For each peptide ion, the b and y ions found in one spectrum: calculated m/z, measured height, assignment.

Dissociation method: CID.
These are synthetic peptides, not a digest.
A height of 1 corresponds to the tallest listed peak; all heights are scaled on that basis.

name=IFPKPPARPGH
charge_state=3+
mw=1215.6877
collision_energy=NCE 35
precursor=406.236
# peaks
156.077 (rel. 0.01) = y1
213.098 (rel. 0.01) = y2
261.160 (rel. 0.15) = b2
269.148 (rel. 0.01) = y5^2
292.184 (rel. 0.01) = b5^2
310.151 (rel. 0.01) = y3
317.675 (rel. 0.01) = y6^2
340.710 (rel. 0.01) = b6^2
358.213 (rel. 0.01) = b3
366.201 (rel. 0.24) = y7^2
376.229 (rel. 0.01) = b7^2
430.248 (rel. 0.02) = y8^2
454.279 (rel. 0.01) = b8^2
466.252 (rel. 0.01) = y4
478.775 (rel. 1.00) = y9^2
486.307 (rel. 0.01) = b4
502.806 (rel. 0.01) = b9^2
531.316 (rel. 0.01) = b10^2
537.289 (rel. 0.01) = y5
552.309 (rel. 0.06) = y10^2
583.360 (rel. 0.01) = b5
634.342 (rel. 0.01) = y6
680.413 (rel. 0.01) = b6
731.395 (rel. 0.21) = y7
751.450 (rel. 0.01) = b7

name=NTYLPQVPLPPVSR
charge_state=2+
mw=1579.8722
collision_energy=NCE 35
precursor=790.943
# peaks
262.151 (rel. 0.02) = y2
361.219 (rel. 0.03) = y3
379.161 (rel. 0.20) = b3
383.235 (rel. 0.01) = y7^2
432.769 (rel. 0.01) = y8^2
458.272 (rel. 0.01) = y4
492.245 (rel. 0.22) = b4
496.798 (rel. 0.01) = y9^2
545.324 (rel. 0.16) = y10^2
555.325 (rel. 0.25) = y5
589.298 (rel. 0.01) = b5
601.866 (rel. 0.10) = y11^2
668.409 (rel. 0.01) = y6
683.398 (rel. 0.07) = y12^2
717.357 (rel. 0.02) = b6
733.922 (rel. 0.01) = y13^2
765.462 (rel. 0.63) = y7
816.425 (rel. 0.25) = b7
864.530 (rel. 0.06) = y8
913.478 (rel. 0.01) = b8
992.589 (rel. 0.02) = y9
1026.562 (rel. 0.16) = b9
1089.641 (rel. 1.00) = y10
1123.615 (rel. 0.01) = b10
1202.726 (rel. 0.08) = y11
1220.667 (rel. 0.01) = b11
1319.736 (rel. 0.03) = b12
1365.789 (rel. 0.01) = y12
1406.768 (rel. 0.02) = b13

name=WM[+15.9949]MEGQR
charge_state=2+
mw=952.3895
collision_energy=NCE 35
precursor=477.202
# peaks
175.119 (rel. 0.05) = y1
245.124 (rel. 0.01) = y4^2
303.178 (rel. 0.02) = y2
334.122 (rel. 0.32) = b2
360.199 (rel. 0.16) = y3
384.162 (rel. 0.01) = y6^2
465.162 (rel. 0.07) = b3
489.242 (rel. 0.15) = y4
594.205 (rel. 0.06) = b4
620.282 (rel. 1.00) = y5
651.227 (rel. 0.02) = b5
767.317 (rel. 0.13) = y6
779.285 (rel. 0.02) = b6

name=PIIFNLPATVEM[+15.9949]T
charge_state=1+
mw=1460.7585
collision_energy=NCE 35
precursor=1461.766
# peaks
471.297 (rel. 0.01) = b4
495.212 (rel. 0.01) = y4
585.340 (rel. 0.03) = b5
596.260 (rel. 0.03) = y5
698.424 (rel. 0.31) = b6
764.349 (rel. 1.00) = y7
795.476 (rel. 0.04) = b7
866.513 (rel. 0.13) = b8
877.434 (rel. 0.18) = y8
967.561 (rel. 0.16) = b9
991.477 (rel. 0.06) = y9
1066.630 (rel. 0.28) = b10
1138.545 (rel. 0.13) = y10
1195.672 (rel. 0.26) = b11
1251.629 (rel. 0.08) = y11
1342.708 (rel. 0.35) = b12
1364.713 (rel. 0.01) = y12

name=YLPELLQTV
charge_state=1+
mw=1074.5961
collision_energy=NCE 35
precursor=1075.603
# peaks
347.193 (rel. 0.01) = y3
374.207 (rel. 0.01) = b3
460.277 (rel. 0.01) = y4
503.250 (rel. 0.06) = b4
573.361 (rel. 0.04) = y5
616.334 (rel. 0.24) = b5
702.403 (rel. 0.01) = y6
729.418 (rel. 0.61) = b6
799.456 (rel. 1.00) = y7
857.477 (rel. 0.56) = b7
912.540 (rel. 0.02) = y8
958.524 (rel. 0.59) = b8

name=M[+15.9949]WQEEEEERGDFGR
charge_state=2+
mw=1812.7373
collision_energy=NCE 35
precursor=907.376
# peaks
334.122 (rel. 0.03) = b2
379.209 (rel. 1.00) = y3
418.704 (rel. 0.02) = y7^2
462.181 (rel. 0.02) = b3
483.225 (rel. 0.01) = y8^2
494.236 (rel. 0.01) = y4
547.747 (rel. 0.06) = y9^2
551.257 (rel. 0.08) = y5
591.223 (rel. 0.03) = b4
612.268 (rel. 0.11) = y10^2
632.251 (rel. 0.04) = b9^2
676.789 (rel. 0.02) = y11^2
707.358 (rel. 0.24) = y6
720.266 (rel. 0.04) = b5
740.819 (rel. 0.04) = y12^2
791.809 (rel. 0.03) = b12^2
820.320 (rel. 0.02) = b13^2
833.858 (rel. 0.13) = y13^2
836.401 (rel. 0.13) = y7
965.444 (rel. 0.09) = y8
978.351 (rel. 0.02) = b7
1094.486 (rel. 0.11) = y9
1107.394 (rel. 0.02) = b8
1223.529 (rel. 0.06) = y10
1263.495 (rel. 0.07) = b9
1320.516 (rel. 0.01) = b10
1352.571 (rel. 0.02) = y11
1435.543 (rel. 0.74) = b11
1582.611 (rel. 0.03) = b12
1639.633 (rel. 0.05) = b13

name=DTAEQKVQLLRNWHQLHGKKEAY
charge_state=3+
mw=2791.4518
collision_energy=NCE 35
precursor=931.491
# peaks
288.119 (rel. 0.02) = b3
337.161 (rel. 0.01) = b6^2
382.161 (rel. 0.02) = y3
417.162 (rel. 0.11) = b4
473.261 (rel. 0.02) = y8^2
507.267 (rel. 0.01) = b9^2
510.256 (rel. 0.34) = y4
537.291 (rel. 0.06) = y9^2
545.220 (rel. 0.09) = b5
605.820 (rel. 0.10) = y10^2
638.351 (rel. 0.15) = y5
673.315 (rel. 0.07) = b6
695.372 (rel. 0.45) = y6
698.860 (rel. 0.12) = y11^2
698.881 (rel. 0.12) = b12^2
772.384 (rel. 0.22) = b7
791.920 (rel. 0.10) = b13^2
832.431 (rel. 0.76) = y7
833.932 (rel. 0.34) = y13^2
860.450 (rel. 0.83) = b14^2
890.474 (rel. 0.30) = y14^2
900.442 (rel. 0.22) = b8
924.479 (rel. 0.02) = b15^2
945.515 (rel. 0.17) = y8
947.016 (rel. 0.15) = y15^2
981.021 (rel. 0.68) = b16^2
1011.045 (rel. 0.47) = y16^2
1013.526 (rel. 0.08) = b9
1049.551 (rel. 0.87) = b17^2
1060.579 (rel. 1.00) = y17^2
1073.574 (rel. 0.14) = y9
1078.061 (rel. 0.28) = b18^2
1124.627 (rel. 0.68) = y18^2
1126.610 (rel. 0.19) = b10
1142.109 (rel. 0.82) = b19^2
1188.656 (rel. 0.67) = y19^2
1206.156 (rel. 0.36) = b20^2
1210.633 (rel. 0.17) = y10
1253.177 (rel. 0.32) = y20^2
1270.678 (rel. 0.04) = b21^2
1282.711 (rel. 0.05) = b11
1288.696 (rel. 0.20) = y21^2
1396.712 (rel. 0.09) = y11
1396.754 (rel. 0.09) = b12
1510.755 (rel. 0.03) = y12
1582.834 (rel. 0.05) = b13
1719.893 (rel. 0.01) = b14
1779.940 (rel. 0.01) = y14
1847.951 (rel. 0.01) = b15
1961.035 (rel. 0.01) = b16

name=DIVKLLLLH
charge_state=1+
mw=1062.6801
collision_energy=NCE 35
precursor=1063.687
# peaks
328.187 (rel. 0.01) = b3
382.245 (rel. 0.01) = y3
456.282 (rel. 0.01) = b4
495.329 (rel. 0.02) = y4
569.366 (rel. 0.07) = b5
608.413 (rel. 0.03) = y5
682.450 (rel. 0.18) = b6
736.508 (rel. 0.03) = y6
795.534 (rel. 0.39) = b7
835.576 (rel. 0.02) = y7
908.618 (rel. 1.00) = b8
948.660 (rel. 0.04) = y8

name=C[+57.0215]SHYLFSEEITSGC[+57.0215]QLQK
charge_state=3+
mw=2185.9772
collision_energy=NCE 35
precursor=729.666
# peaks
248.070 (rel. 0.01) = b2
274.600 (rel. 0.02) = b4^2
275.171 (rel. 0.05) = y2
331.142 (rel. 0.01) = b5^2
367.187 (rel. 0.02) = y6^2
385.129 (rel. 0.01) = b3
388.255 (rel. 0.10) = y3
410.703 (rel. 0.05) = y7^2
448.192 (rel. 0.01) = b7^2
461.227 (rel. 0.06) = y8^2
512.713 (rel. 0.04) = b8^2
516.314 (rel. 0.03) = y4
548.192 (rel. 0.01) = b4
577.235 (rel. 0.19) = b9^2
582.290 (rel. 0.03) = y10^2
633.777 (rel. 0.21) = b10^2
661.276 (rel. 0.03) = b5
676.345 (rel. 0.21) = y5
684.300 (rel. 0.48) = b11^2
690.327 (rel. 0.04) = y12^2
733.366 (rel. 0.01) = y6
756.327 (rel. 0.05) = b13^2
763.861 (rel. 0.02) = y13^2
808.345 (rel. 0.05) = b6
820.398 (rel. 0.32) = y7
820.403 (rel. 0.32) = y14^2
836.343 (rel. 0.12) = b14^2
900.372 (rel. 0.15) = b15^2
901.935 (rel. 0.03) = y15^2
921.446 (rel. 0.35) = y8
956.914 (rel. 0.40) = b16^2
970.465 (rel. 0.06) = y16^2
1013.981 (rel. 0.11) = y17^2
1020.943 (rel. 1.00) = b17^2
1024.419 (rel. 0.03) = b8
1034.530 (rel. 0.04) = y9
1153.462 (rel. 0.07) = b9
1163.573 (rel. 0.01) = y10
1266.546 (rel. 0.07) = b10
1367.594 (rel. 0.01) = b11

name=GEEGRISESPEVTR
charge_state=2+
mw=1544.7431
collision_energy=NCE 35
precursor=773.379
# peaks
276.167 (rel. 0.02) = y2
316.114 (rel. 0.01) = b3
365.180 (rel. 0.01) = b7^2
373.135 (rel. 0.01) = b4
375.235 (rel. 0.14) = y3
409.206 (rel. 0.01) = y7^2
473.217 (rel. 0.01) = b9^2
504.278 (rel. 0.02) = y4
509.264 (rel. 0.01) = y9^2
521.744 (rel. 0.01) = b10^2
529.237 (rel. 0.10) = b5
586.265 (rel. 0.02) = b11^2
587.315 (rel. 0.02) = y10^2
601.330 (rel. 0.14) = y5
615.826 (rel. 0.79) = y11^2
635.799 (rel. 0.01) = b12^2
642.321 (rel. 0.03) = b6
680.347 (rel. 1.00) = y12^2
686.323 (rel. 0.01) = b13^2
688.362 (rel. 0.50) = y6
729.353 (rel. 0.03) = b7
744.868 (rel. 0.01) = y13^2
817.405 (rel. 0.06) = y7
858.395 (rel. 0.35) = b8
904.437 (rel. 0.27) = y8
945.427 (rel. 0.09) = b9
1017.521 (rel. 0.29) = y9
1042.480 (rel. 0.01) = b10
1171.523 (rel. 0.28) = b11
1173.622 (rel. 0.01) = y10
1230.644 (rel. 0.01) = y11
1270.591 (rel. 0.08) = b12
1359.686 (rel. 0.01) = y12
1371.639 (rel. 0.05) = b13

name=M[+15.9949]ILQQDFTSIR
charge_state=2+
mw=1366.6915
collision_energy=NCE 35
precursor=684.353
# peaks
261.127 (rel. 0.34) = b2
288.203 (rel. 0.08) = y2
312.179 (rel. 0.01) = y5^2
374.211 (rel. 0.56) = b3
375.235 (rel. 0.38) = y3
433.722 (rel. 0.01) = y7^2
476.283 (rel. 0.35) = y4
497.751 (rel. 0.03) = y8^2
502.269 (rel. 0.19) = b4
554.293 (rel. 0.16) = y9^2
610.835 (rel. 0.01) = y10^2
623.351 (rel. 0.27) = y5
630.328 (rel. 0.19) = b5
738.378 (rel. 0.42) = y6
745.355 (rel. 0.13) = b6
866.437 (rel. 0.74) = y7
892.423 (rel. 0.13) = b7
993.471 (rel. 0.14) = b8
994.495 (rel. 1.00) = y8
1080.503 (rel. 0.06) = b9
1107.579 (rel. 0.93) = y9
1193.587 (rel. 0.09) = b10
1220.663 (rel. 0.02) = y10